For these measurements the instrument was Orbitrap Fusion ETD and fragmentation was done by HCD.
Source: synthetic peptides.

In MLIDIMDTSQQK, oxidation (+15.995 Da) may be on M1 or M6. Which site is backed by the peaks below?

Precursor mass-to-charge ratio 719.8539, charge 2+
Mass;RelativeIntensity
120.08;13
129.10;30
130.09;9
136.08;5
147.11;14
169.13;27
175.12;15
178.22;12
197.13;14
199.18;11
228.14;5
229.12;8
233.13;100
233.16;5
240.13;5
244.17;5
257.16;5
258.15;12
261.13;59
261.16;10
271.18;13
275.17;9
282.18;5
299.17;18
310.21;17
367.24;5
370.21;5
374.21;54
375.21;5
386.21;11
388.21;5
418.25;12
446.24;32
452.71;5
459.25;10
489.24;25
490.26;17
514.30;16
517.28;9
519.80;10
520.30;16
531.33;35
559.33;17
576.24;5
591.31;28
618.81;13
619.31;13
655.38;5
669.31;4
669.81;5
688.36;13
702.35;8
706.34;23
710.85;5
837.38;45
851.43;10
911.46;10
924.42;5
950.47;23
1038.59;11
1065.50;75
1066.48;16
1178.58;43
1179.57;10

What is seen for b2 at 261.13, b3 at 374.21 and y9 at 1065.50 fits M1 and does not fit M6. With the modification at M1, the peptide reads M[Oxidation]LIDIMDTSQQK.

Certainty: 0.99
Labelled peaks:
  147.11 y1
  275.17 y2
  490.26 y4
  591.31 y5
  706.34 y6
  837.38 y7
  950.47 y8
  1065.50 y9
  1178.58 y10
  261.13 b2
  374.21 b3
  489.24 b4
  129.10 y1-H2O
  130.09 y1-NH3
  257.16 y2-H2O
  258.15 y2-NH3
  386.21 y3-NH3
  197.13 b2-CH4SO
  310.21 b3-CH4SO
  233.13 a2
  710.85 prec-H2O²⁺
  229.12 ID internal
  1066.48 y9 13C
  1179.57 y10 13C